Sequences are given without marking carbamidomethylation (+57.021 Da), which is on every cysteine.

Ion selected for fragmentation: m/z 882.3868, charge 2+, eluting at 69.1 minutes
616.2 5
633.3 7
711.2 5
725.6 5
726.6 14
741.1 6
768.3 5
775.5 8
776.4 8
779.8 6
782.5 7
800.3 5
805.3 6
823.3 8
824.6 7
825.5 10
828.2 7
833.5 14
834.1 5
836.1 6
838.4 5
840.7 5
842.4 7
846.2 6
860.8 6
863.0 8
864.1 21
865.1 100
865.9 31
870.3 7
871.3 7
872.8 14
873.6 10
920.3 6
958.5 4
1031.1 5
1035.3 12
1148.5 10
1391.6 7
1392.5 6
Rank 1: WWNEIDDDGNSVWK - 0.90
PTMs: none
Formula: C80H106N20O26
Monoisotopic mass: 1762.7587 Da
Precursor mass error: +0.2 ppm
Share of listed intensity explained: 14%
Bond coverage: 6 of 13
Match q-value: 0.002
Ion assignments:
633.3,y5
711.2,b5-18
805.3,y7
920.3,y8
1035.3,y9
1148.5,y10
1391.6,y12
1392.5,y12 13C

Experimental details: Proteolysis was carried out with trypsin. Fragmentation type: CID. Fragment m/z values are accurate only to about 0.5.